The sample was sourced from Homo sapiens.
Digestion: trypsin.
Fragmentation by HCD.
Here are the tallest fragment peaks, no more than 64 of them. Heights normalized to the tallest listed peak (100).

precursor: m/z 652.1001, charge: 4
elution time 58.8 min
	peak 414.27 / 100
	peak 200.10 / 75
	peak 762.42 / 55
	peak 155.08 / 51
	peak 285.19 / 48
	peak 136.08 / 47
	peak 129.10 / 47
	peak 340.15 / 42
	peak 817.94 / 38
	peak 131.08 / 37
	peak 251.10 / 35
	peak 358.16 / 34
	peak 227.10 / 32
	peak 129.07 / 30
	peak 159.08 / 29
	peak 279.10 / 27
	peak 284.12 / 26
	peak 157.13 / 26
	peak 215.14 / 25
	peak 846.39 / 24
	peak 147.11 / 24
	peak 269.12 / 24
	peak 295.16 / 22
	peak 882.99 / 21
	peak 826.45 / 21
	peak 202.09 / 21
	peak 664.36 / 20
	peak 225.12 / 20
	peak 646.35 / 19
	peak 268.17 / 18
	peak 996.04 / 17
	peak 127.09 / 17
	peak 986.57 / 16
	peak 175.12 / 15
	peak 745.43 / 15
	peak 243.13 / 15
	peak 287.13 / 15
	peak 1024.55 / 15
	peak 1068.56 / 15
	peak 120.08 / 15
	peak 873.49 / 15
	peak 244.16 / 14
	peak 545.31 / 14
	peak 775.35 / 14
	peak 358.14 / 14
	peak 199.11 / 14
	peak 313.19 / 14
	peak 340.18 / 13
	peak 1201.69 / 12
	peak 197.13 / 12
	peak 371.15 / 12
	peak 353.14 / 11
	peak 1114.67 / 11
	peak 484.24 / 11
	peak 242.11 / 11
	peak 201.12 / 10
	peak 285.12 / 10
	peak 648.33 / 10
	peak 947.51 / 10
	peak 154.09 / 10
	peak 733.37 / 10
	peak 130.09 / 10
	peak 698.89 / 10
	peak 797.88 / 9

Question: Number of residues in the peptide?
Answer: Number of residues: 27.

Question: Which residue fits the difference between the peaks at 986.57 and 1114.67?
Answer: Observed 128.10, residue mass 128.09, matched to lysine (K).

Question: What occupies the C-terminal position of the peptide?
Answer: The residue is lysine (K).

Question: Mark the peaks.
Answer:
- 147.11: y1
- 414.27: y4
- 545.31: y5
- 646.35: y6
- 745.43: y7
- 873.49: y8
- 986.57: y9
- 1114.67: y10
- 1201.69: y11
- 762.42: y15++
- 826.45: y16++
- 882.99: y17++
- 947.51: y18++
- 996.04: y19++
- 664.36: y19+++
- 1024.55: y20++
- 129.07: b2
- 200.10: b3
- 313.19: b4
- 129.10: y1-H2O
- 130.09: y1-NH3
- 817.94: y16-NH3++
- 285.19: a4
- 242.11: int(SGP)
- 268.17: int(PGI)
- 284.12: int(GPE)
- 340.18: int(PEL)
- 371.15: int(SGPE)

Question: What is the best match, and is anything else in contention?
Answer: AGAISASGPELQGAGHSKLQVTMPGIK
ID confidence: 99%

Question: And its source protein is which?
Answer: Neuroblast differentiation-associated protein AHNAK (AHNAK, Q09666), residues 226 to 252.

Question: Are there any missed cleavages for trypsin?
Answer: The peptide has 1, after K18.

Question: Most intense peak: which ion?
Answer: Ion y4 is the peak at m/z 414.27: the last 4 residues (PGIK), charge 1+.